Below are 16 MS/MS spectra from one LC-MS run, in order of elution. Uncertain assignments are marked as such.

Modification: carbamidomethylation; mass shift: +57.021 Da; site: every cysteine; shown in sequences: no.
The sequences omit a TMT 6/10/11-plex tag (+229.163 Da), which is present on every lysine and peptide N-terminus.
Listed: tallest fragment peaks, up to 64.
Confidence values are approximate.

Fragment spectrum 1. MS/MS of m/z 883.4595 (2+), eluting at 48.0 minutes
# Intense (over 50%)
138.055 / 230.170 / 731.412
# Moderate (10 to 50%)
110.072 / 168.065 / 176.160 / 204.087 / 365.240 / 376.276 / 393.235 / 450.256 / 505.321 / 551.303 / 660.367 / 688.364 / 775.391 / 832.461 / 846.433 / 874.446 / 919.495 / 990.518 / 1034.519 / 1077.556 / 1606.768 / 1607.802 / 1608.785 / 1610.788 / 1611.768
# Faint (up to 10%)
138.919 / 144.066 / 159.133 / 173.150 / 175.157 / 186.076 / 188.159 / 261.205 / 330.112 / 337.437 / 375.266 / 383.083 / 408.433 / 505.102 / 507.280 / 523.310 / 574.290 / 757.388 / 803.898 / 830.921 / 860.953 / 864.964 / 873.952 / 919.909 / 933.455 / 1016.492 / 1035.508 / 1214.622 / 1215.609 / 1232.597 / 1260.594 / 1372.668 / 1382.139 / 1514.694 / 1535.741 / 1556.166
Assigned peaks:
- imm(H), 110.072
- tag ion, 230.170
- a1, 365.240
- y1, 376.276
- b1, 393.235
- b2, 450.256
- y2, 505.321
- a3, 523.310
- b3, 551.303
- a4, 660.367
- b4, 688.364
- y4, 731.412
- b5-H2O, 757.388
- b5, 775.391
- y5, 832.461
- b6, 846.433
- precursor-H2O(2+), 873.952
- precursor-NH3(2+), 874.446
- y6, 919.495
- b7, 933.455
- y7, 990.518
- b8-H2O, 1016.492
- b8, 1034.519
- y8, 1077.556
- y9, 1214.622
- b10, 1260.594
- y11, 1372.668
Peptide call: YGTHSASTPEEK isolated at M+1
Probability: 0.99
Next best: none

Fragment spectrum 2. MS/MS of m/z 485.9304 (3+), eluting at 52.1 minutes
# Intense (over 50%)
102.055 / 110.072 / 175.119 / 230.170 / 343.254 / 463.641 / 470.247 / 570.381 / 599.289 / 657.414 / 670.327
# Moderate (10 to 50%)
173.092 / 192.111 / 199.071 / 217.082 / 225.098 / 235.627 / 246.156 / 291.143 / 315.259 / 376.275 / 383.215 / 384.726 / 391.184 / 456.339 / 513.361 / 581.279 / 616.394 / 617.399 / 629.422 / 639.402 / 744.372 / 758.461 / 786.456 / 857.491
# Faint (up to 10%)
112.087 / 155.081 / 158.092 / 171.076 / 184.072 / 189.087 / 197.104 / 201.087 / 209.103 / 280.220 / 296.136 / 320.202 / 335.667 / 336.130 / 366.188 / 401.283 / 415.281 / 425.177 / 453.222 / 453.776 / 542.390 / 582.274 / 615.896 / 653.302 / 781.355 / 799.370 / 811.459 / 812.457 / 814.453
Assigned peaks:
- imm(E), 102.055
- imm(H), 110.072
- imm(R-NH3), 112.087
- y1-NH3, 158.092
- internal-EA-CO, 173.092
- y1, 175.119
- internal-SE-CO, 189.087
- y3(2+), 192.111
- internal-SH-CO, 197.104
- internal-SE-H2O, 199.071
- internal-EA, 201.087
- internal-HA, 209.103
- internal-SE, 217.082
- internal-SH, 225.098
- tag ion, 230.170
- y4(2+), 235.627
- y2, 246.156
- y5-H2O(2+), 291.143
- internal-SHA, 296.136
- a1, 315.259
- y6(2+), 335.667
- b1, 343.254
- y3-NH3, 366.188
- y3, 383.215
- y7-H2O(2+), 391.184
- internal-AESH, 425.177
- y4-NH3, 453.222
- b2, 456.339
- y4, 470.247
- b3, 513.361
- a4, 542.390
- b4, 570.381
- y5-H2O, 581.279
- y5, 599.289
- a5, 629.422
- b5-H2O, 639.402
- y6-NH3, 653.302
- b5, 657.414
- y6, 670.327
- a6, 758.461
- y7-H2O, 781.355
- b6, 786.456
- y7, 799.370
- b7, 857.491
Peptide call: ILGGSEAESHAR
Probability: 0.99
Next best: none

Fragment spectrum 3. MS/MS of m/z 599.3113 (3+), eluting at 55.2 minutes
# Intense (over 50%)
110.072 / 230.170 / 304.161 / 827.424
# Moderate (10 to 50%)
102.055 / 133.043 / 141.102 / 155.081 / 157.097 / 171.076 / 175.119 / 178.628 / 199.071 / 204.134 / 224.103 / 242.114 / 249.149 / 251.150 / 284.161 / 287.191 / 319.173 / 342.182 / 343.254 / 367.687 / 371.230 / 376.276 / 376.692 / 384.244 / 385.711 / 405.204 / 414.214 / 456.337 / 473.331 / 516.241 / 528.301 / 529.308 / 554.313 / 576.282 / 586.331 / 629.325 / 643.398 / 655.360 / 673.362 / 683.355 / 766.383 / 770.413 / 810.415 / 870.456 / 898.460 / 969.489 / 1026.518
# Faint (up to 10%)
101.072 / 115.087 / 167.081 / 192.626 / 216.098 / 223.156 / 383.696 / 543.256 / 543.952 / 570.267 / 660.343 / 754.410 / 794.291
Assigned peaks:
- imm(E), 102.055
- y1, 175.119
- internal-SGA, 216.098
- internal-GPS-H2O, 224.103
- tag ion, 230.170
- internal-GPS, 242.114
- b1, 287.191
- y3, 319.173
- b2, 384.244
- y8(2+), 385.711
- y5, 529.308
- b4, 554.313
- y6, 586.331
- a5, 655.360
- y7, 673.362
- b5, 683.355
- y8, 770.413
- y9-NH3, 810.415
- precursor(2+), 898.460
- b9, 969.489
Peptide call: GPP(ox)GESGAAGPSGPIGSR
Probability: 0.75
Next best: none

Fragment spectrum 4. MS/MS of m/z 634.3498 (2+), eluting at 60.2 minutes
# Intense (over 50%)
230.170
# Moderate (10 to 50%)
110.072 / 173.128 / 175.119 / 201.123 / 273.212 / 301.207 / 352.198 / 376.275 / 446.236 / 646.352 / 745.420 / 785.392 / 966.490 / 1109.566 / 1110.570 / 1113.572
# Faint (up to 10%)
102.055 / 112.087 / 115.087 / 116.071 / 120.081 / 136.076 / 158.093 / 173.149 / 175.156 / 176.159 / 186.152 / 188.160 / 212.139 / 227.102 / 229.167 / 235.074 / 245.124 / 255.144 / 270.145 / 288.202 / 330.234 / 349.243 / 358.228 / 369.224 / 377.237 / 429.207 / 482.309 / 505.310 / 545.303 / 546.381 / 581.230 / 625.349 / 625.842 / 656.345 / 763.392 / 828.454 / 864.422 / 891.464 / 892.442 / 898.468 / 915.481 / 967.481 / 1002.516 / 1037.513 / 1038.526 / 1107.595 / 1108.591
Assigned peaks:
- imm(E), 102.055
- imm(R-NH3), 112.087
- y1-NH3, 158.093
- y1, 175.119
- tag ion, 230.170
- y2-NH3, 255.144
- a1, 273.212
- b1, 301.207
- y3-NH3, 352.198
- y3, 369.224
- y4, 482.309
- b4, 656.345
- b5, 785.392
- b6, 898.468
- y8, 966.490
Peptide call: APEEELPPR isolated at M+1
Probability: 0.98
Next best: none

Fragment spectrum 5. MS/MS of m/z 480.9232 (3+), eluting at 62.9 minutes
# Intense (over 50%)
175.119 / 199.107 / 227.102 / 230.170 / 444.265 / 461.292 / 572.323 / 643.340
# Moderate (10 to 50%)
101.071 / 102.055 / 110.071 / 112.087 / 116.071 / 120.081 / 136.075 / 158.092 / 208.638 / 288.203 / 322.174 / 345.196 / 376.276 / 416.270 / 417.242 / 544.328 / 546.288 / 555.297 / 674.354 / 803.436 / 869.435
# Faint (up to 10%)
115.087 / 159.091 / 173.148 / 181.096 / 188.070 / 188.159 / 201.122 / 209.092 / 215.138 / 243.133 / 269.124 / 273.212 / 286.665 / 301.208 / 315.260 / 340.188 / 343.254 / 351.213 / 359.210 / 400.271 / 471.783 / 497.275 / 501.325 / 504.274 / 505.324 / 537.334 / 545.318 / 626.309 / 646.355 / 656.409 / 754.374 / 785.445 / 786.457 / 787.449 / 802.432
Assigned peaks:
- imm(Q), 101.071
- imm(E), 102.055
- imm(R-NH3), 112.087
- y1-NH3, 158.092
- y1, 175.119
- internal-PE-CO, 199.107
- internal-PE-H2O, 209.092
- internal-EL-CO, 215.138
- internal-PE, 227.102
- tag ion, 230.170
- internal-EL, 243.133
- y5(2+), 322.174
- internal-PEL, 340.188
- b1, 345.196
- a2, 416.270
- y3, 417.242
- b2, 444.265
- a3, 544.328
- y4, 546.288
- b3-NH3, 555.297
- b3, 572.323
- y5-NH3, 626.309
- y5, 643.340
- y6-H2O, 754.374
- y7, 869.435
Peptide call: DVQPEPELER
Probability: 0.99
Next best: none

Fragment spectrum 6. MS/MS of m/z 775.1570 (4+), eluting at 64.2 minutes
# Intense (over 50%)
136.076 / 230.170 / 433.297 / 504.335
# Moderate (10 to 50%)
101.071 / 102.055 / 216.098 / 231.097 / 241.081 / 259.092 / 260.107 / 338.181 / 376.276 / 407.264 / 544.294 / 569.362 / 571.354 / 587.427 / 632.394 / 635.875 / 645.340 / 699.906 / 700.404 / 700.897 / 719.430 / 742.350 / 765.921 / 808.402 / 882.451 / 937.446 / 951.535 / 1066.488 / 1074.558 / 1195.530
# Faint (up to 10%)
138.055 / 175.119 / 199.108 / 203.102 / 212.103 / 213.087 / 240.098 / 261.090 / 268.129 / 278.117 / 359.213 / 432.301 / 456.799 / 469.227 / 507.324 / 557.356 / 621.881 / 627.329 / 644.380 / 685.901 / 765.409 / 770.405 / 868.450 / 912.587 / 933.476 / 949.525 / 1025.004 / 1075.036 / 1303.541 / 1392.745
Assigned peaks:
- imm(Q), 101.071
- imm(E), 102.055
- imm(Y), 136.076
- internal-PT, 199.108
- internal-TE-CO, 203.102
- internal-PN, 212.103
- internal-TE-H2O, 213.087
- internal-NT, 216.098
- tag ion, 230.170
- internal-TE, 231.097
- internal-EE-H2O, 241.081
- internal-EE, 259.092
- b1, 359.213
- y1, 376.276
- y2, 433.297
- y3, 504.335
- b3, 544.294
- internal-PNK, 569.362
- b4-H2O, 627.329
- y4, 632.394
- b4, 645.340
- y5, 719.430
- precursor-H2O(4+), 770.405
- b5, 808.402
- b11(2+), 882.451
- b6, 937.446
- y7, 949.525
- y14(2+), 951.535
- b14(2+), 1025.004
- b7, 1066.488
- b15(2+), 1074.558
- b8, 1195.530
Peptide call: EANTYEEEPNKPTSVTESQAGK isolated at M+1
Probability: 0.99
Next best: none

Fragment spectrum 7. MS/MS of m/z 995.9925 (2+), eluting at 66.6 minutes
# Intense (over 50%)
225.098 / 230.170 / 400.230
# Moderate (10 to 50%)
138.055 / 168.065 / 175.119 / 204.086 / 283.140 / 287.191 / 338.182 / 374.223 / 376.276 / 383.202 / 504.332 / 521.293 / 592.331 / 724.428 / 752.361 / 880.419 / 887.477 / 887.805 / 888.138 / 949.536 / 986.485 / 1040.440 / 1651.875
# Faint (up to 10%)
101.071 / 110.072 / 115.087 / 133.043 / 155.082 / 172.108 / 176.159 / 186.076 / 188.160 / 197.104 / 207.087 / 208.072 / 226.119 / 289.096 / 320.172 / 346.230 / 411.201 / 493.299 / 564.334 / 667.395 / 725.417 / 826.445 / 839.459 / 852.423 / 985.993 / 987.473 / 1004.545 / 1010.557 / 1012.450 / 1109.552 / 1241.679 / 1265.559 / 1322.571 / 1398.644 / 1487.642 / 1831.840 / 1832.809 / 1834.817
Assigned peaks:
- imm(Q), 101.071
- imm(C(cam)), 133.043
- tag ion, 230.170
- internal-PQG, 283.140
- b1, 287.191
- a2, 346.230
- b2, 374.223
- y1, 376.276
- a3, 493.299
- y2, 504.332
- b3, 521.293
- a4, 564.334
- b4, 592.331
- y3, 667.395
- y4, 724.428
- b5, 752.361
- a6, 852.423
- b6, 880.419
- y6, 949.536
- precursor-H2O(2+), 985.993
- precursor-NH3(2+), 986.485
- a7, 1012.450
- b7, 1040.440
- y7, 1109.552
- b9, 1265.559
- b10, 1322.571
Peptide call: GSFACQCPQGYQK isolated at M+2
Probability: 0.99
Next best: none

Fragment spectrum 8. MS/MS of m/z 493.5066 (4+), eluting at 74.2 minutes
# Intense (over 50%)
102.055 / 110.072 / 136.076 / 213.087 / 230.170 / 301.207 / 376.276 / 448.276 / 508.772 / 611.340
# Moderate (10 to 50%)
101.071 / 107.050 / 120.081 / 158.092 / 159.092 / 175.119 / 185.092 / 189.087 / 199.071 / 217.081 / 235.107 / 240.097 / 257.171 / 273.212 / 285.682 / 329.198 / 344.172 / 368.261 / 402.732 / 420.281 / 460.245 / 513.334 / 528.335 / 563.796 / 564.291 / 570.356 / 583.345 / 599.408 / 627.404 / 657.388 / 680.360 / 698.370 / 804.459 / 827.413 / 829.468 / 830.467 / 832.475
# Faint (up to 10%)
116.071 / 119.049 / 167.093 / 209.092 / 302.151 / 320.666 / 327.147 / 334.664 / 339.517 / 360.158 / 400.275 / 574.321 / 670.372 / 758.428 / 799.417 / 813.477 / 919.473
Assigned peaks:
- imm(Q), 101.071
- imm(E), 102.055
- imm(H), 110.072
- imm(F), 120.081
- imm(Y), 136.076
- internal-PD-CO, 185.092
- internal-SE-CO, 189.087
- internal-SE-H2O, 199.071
- internal-PD, 213.087
- internal-SE, 217.081
- tag ion, 230.170
- internal-FS, 235.107
- y2(2+), 257.171
- a1, 273.212
- y3(2+), 285.682
- b1, 301.207
- y4(2+), 329.198
- y7(3+), 339.517
- internal-PDF, 360.158
- y1, 376.276
- y5(2+), 402.732
- a2, 420.281
- b2, 448.276
- y6(2+), 460.245
- y7(2+), 508.772
- y2, 513.334
- y8-H2O(2+), 563.796
- y8-NH3(2+), 564.291
- y3, 570.356
- a3, 583.345
- b3, 611.340
- y4, 657.388
- a4, 670.372
- b4-H2O, 680.360
- b4, 698.370
- a5, 799.417
- y5, 804.459
- b5, 827.413
Peptide call: AFYSEQPDFSGHK
Probability: 0.99
Next best: none

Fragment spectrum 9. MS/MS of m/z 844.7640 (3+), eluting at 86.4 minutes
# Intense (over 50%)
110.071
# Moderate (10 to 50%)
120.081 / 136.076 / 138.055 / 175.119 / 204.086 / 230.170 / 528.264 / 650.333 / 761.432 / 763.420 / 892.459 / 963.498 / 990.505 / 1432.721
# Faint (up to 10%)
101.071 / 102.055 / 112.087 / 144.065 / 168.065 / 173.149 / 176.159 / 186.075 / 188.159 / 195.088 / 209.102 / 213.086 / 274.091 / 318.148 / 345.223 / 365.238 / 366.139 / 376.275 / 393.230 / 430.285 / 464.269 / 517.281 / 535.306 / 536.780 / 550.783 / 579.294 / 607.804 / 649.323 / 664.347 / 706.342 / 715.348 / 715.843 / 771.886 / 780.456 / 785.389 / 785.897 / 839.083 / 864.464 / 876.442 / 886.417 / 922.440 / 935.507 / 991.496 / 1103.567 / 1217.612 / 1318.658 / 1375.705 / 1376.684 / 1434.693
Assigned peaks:
- imm(E), 102.055
- imm(H), 110.071
- imm(R-NH3), 112.087
- imm(Y), 136.076
- y1, 175.119
- internal-HG, 195.088
- internal-AH, 209.102
- tag ion, 230.170
- y3, 345.223
- a1, 365.238
- b1, 393.230
- b2, 464.269
- b3, 535.306
- b8(2+), 550.783
- b9(2+), 579.294
- b10(2+), 607.804
- b11-H2O(2+), 649.323
- b4, 650.333
- b12-H2O(2+), 706.342
- b12(2+), 715.348
- b12(2+) iso1, 715.843
- y7, 761.432
- b5, 763.420
- b13(2+), 771.886
- y15(2+), 785.389
- y15(2+) iso1, 785.897
- precursor-NH3(3+), 839.083
- a6, 864.464
- y17-H2O(2+), 876.442
- b15(2+), 886.417
- b6, 892.459
- a7, 935.507
- b7, 963.498
- y9, 990.505
- y10, 1103.567
- y11, 1217.612
- y12, 1318.658
- y13, 1375.705
- y14, 1432.721
Peptide call: YAAN(deam)IEAHGGTNINDAMLTAVR
Probability: 0.99
Next best: none

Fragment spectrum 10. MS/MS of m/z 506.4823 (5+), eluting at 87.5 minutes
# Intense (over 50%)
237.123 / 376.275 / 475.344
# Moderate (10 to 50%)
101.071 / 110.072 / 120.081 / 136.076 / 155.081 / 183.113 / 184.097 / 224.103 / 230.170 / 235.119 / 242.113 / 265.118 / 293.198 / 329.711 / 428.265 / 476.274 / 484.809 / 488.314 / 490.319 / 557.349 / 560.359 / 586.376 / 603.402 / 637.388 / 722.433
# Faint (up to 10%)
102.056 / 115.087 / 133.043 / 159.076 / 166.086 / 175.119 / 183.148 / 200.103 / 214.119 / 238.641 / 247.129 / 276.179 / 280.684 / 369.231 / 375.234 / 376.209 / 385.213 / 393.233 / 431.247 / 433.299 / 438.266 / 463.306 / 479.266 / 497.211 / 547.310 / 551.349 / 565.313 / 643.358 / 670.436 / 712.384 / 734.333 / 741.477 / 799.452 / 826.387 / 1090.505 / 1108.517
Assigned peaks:
- imm(Q), 101.071
- imm(E), 102.056
- imm(H), 110.072
- imm(C(cam)), 133.043
- y1, 175.119
- tag ion, 230.170
- b7(3+), 369.231
- y3, 375.234
- b5(2+), 428.265
- b9(3+), 431.247
- b11(3+), 479.266
- b6(2+), 484.809
- y4, 488.314
- y6, 722.433
Peptide call: RLEQVLHADSGPCLPHLLSR isolated at M+1
Probability: 0.50
Next best: none

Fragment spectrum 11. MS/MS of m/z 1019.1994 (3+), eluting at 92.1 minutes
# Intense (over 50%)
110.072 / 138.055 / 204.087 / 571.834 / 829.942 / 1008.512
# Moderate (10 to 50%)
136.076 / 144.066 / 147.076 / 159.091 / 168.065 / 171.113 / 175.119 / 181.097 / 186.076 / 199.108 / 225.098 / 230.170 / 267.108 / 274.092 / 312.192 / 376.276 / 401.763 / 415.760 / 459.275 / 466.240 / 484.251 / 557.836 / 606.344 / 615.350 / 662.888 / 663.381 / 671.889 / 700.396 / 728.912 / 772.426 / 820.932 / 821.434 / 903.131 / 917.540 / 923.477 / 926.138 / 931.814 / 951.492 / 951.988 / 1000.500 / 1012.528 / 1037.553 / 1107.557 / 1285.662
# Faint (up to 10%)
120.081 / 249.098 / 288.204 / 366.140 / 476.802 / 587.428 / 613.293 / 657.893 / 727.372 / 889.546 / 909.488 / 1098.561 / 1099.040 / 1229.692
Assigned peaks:
- imm(H), 110.072
- y1, 147.076
- imm(W), 159.091
- internal-LG, 171.113
- internal-PT-H2O, 181.097
- internal-PT, 199.108
- internal-HS, 225.098
- tag ion, 230.170
- internal-EH-H2O, 249.098
- internal-EH, 267.108
- internal-PTL, 312.192
- b3(2+), 415.760
- b4(2+), 459.275
- y4-H2O, 466.240
- y4, 484.251
- b6(2+), 571.834
- b1, 587.428
- b7-H2O(2+), 606.344
- y5, 613.293
- b7(2+), 615.350
- b8-H2O(2+), 662.888
- b8-NH3(2+), 663.381
- b8(2+), 671.889
- b9(2+), 700.396
- b10(2+), 728.912
- b11(2+), 772.426
- b12-H2O(2+), 820.932
- b12-NH3(2+), 821.434
- b12(2+), 829.942
- a4, 889.546
- b4, 917.540
- y8-NH3, 923.477
- b14(2+), 951.492
- b14(2+) iso1, 951.988
- b15(2+), 1008.512
- precursor-NH3(3+), 1012.528
- y9, 1037.553
- b17-H2O(2+), 1098.561
- b17-NH3(2+), 1099.040
- b17(2+), 1107.557
- b7, 1229.692
Peptide call: KNESPQSLGGSDWGNPTLLEHSLQ isolated at M+3
Probability: 0.99
Next best: none

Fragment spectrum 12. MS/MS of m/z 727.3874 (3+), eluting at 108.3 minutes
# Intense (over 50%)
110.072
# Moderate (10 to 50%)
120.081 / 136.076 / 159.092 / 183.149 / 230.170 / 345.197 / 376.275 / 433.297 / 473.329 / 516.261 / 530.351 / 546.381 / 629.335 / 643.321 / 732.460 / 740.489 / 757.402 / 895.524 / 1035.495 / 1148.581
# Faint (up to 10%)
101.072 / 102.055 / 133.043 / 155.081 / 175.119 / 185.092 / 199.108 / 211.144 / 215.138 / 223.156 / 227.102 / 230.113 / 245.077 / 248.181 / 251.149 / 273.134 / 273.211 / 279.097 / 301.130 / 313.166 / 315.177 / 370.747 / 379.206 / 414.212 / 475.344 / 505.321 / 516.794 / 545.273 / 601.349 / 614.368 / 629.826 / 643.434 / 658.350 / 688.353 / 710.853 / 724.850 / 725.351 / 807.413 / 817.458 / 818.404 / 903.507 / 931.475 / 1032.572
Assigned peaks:
- imm(Q), 101.072
- imm(H), 110.072
- imm(Y), 136.076
- imm(W), 159.092
- internal-LH-CO, 223.156
- tag ion, 230.170
- internal-LH, 251.149
- internal-HY-CO, 273.134
- internal-YD, 279.097
- internal-HY, 301.130
- b1, 345.197
- y1, 376.275
- internal-LHY, 414.212
- y2, 433.297
- b3, 516.261
- y6(2+), 516.794
- y3, 546.381
- b9(2+), 643.321
- b10(2+), 724.850
- b10(2+) iso1, 725.351
- y4, 732.460
- b5, 757.402
- y5, 895.524
- y6, 1032.572
- b7, 1035.495
- b8, 1148.581
Peptide call: N(deam)GNLQYDLHYWLGK
Probability: 0.99
Next best: none

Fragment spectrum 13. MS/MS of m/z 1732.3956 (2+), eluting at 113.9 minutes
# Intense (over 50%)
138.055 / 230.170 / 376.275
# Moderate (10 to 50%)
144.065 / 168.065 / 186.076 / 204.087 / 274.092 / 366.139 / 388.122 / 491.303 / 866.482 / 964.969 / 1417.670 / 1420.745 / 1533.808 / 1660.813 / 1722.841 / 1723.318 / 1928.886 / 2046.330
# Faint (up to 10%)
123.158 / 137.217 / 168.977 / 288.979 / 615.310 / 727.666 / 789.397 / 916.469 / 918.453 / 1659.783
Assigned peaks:
- tag ion, 230.170
- y1, 376.275
- y2, 491.303
- b5, 789.397
- y5, 866.482
- b6, 918.453
- b15(2+), 964.969
- b10, 1417.670
- y11, 1420.745
- y12, 1533.808
- precursor-NH3(2+), 1722.841
- b15, 1928.886
Peptide call: SQCLAEVERDELPGDLPSLAADFVEDK isolated at M+2
Probability: 0.90
Next best: none

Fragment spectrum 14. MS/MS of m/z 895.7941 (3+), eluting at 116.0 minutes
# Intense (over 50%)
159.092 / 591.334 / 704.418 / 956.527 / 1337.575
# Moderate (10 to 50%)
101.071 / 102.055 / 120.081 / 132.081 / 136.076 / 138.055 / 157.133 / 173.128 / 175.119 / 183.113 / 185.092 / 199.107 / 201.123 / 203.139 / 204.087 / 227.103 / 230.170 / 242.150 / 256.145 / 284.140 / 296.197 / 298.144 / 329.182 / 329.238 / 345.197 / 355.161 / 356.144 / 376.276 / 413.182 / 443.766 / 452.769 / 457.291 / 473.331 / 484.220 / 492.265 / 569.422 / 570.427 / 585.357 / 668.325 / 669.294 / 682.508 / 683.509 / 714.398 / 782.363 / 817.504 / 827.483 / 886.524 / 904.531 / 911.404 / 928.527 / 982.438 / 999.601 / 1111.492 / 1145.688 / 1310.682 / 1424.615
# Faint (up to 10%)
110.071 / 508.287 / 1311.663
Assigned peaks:
- imm(Q), 101.071
- imm(E), 102.055
- imm(F), 120.081
- imm(Y), 136.076
- y1, 175.119
- tag ion, 230.170
- internal-SLQ, 329.182
- b1, 345.197
- internal-PEE, 356.144
- b2, 492.265
- y4, 508.287
- b3, 591.334
- y5, 668.325
- y11(2+), 669.294
- b4, 704.418
- y6, 782.363
- b5, 817.504
- b6-H2O, 886.524
- b6, 904.531
- y7, 911.404
- y8, 982.438
- b7-H2O, 999.601
- y9, 1111.492
- b8, 1145.688
- y11, 1337.575
- y12, 1424.615
Peptide call: DFVLLSLQISPEEAENCGLYR isolated at M+3
Probability: 0.99
Next best: none

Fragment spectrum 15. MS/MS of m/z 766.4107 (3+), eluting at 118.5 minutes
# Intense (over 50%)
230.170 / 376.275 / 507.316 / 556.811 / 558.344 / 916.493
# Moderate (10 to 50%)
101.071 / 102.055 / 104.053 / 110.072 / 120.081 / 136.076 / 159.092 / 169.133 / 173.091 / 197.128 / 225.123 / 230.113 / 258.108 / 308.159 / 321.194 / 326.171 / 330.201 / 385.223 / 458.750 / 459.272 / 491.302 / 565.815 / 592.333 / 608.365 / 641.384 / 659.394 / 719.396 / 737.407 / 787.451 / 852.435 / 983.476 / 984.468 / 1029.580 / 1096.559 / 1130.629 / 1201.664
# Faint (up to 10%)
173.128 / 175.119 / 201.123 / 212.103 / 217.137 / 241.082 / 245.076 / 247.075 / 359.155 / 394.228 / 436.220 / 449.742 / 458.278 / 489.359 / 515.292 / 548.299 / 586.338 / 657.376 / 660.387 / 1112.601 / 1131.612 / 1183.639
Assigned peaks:
- imm(Q), 101.071
- imm(E), 102.055
- imm(M), 104.053
- internal-TA, 173.091
- internal-VT-CO, 173.128
- internal-VT, 201.123
- internal-TQ-H2O, 212.103
- internal-TQ, 230.113
- tag ion, 230.170
- internal-DE, 245.076
- internal-MD, 247.075
- internal-QE, 258.108
- internal-TQE, 359.155
- y1, 376.275
- b2, 459.272
- y2, 507.316
- b3, 558.344
- y3, 608.365
- b4-H2O, 641.384
- b4, 659.394
- y4-H2O, 719.396
- y4, 737.407
- b5, 787.451
- y5, 852.435
- b6, 916.493
- y6, 983.476
- b7, 1029.580
- y7, 1096.559
- b8, 1130.629
- b9, 1201.664
Peptide call: TQVTQELTALMDETMK
Probability: 0.99
Next best: none

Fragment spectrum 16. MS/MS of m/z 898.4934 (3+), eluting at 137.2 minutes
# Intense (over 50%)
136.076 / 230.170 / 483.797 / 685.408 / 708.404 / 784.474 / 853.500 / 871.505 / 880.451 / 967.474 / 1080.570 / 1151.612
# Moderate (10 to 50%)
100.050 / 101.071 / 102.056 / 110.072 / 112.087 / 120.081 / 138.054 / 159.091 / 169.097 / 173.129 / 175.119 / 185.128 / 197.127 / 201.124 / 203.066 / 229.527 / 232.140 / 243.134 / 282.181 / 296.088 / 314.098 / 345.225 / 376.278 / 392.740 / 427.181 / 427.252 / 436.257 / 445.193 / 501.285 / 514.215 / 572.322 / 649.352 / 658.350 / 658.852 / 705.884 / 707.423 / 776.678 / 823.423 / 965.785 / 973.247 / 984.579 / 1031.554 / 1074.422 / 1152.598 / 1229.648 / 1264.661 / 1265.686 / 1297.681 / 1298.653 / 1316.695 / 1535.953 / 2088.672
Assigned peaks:
- imm(E), 102.056
- imm(R-NH3), 112.087
- imm(Y), 136.076
- internal-SI-CO, 173.129
- y1, 175.119
- internal-AI, 185.128
- internal-SI, 201.124
- internal-DS, 203.066
- tag ion, 230.170
- y2, 232.140
- internal-IE, 243.134
- y3, 345.225
- internal-SIED, 445.193
- b3, 501.285
- b4, 572.322
- b5, 685.408
- y6, 708.404
- b6, 784.474
- y7, 823.423
- b7-H2O, 853.500
- b7, 871.505
- y8, 880.451
- y9, 967.474
- b8, 984.579
- y10, 1080.570
- y11, 1151.612
- b11-H2O, 1297.681
Peptide call: DGVAIVSIEDSLIALSGDYSIIGR isolated at M+1
Probability: 0.99
Next best: none

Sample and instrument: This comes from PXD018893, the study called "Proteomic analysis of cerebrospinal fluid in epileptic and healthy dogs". Sample: Canis lupus familiaris. Cerebrospinal fluid proteomes of healthy dogs, dogs with idiopathic epilepsy with or without antiepileptic medication, and dogs with seizures due to structural brain abnormalities were compared. Individual samples were TMT-labelled and multiplexed with a pooled internal standard. Sample details: material: cerebrospinal fluid. Cleaved with trypsin. Acquisition was done on Q Exactive Plus.